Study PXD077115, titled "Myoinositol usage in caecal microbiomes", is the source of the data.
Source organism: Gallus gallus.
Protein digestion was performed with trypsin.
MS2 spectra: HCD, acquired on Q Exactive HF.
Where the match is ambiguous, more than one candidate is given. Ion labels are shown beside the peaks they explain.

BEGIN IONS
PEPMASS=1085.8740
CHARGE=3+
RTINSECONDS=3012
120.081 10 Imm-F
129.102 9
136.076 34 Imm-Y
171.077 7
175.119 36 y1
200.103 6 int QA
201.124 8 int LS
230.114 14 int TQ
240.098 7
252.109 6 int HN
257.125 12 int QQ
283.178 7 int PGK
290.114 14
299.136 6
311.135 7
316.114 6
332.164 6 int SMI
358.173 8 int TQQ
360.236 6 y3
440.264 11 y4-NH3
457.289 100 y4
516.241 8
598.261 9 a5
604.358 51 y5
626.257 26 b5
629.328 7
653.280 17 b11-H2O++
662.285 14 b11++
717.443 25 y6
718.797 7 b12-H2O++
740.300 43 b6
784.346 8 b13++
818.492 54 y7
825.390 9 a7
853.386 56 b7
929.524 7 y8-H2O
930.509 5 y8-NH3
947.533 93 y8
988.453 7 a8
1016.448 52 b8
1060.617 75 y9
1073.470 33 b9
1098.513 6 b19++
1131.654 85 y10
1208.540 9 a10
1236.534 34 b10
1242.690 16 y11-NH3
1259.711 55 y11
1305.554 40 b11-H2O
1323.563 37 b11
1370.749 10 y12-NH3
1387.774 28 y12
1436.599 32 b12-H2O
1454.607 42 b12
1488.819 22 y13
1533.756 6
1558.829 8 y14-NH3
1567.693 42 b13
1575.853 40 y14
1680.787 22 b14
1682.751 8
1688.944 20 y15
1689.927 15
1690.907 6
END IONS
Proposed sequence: [Gln->pyro-Glu]-QYDVHNLYGYSMILSTQQAIETLFPGKR - very high
PTMs: cyclisation to pyroglutamate on the N-terminus
Calculated mass: 3254.6070 Da
Precursor error: -2.1 ppm
Matched intensity: 93%
Organism: Gallus gallus
Measured neutral mass: 3254.600 Da
Order taken from the database: Q1-H5, G26-K27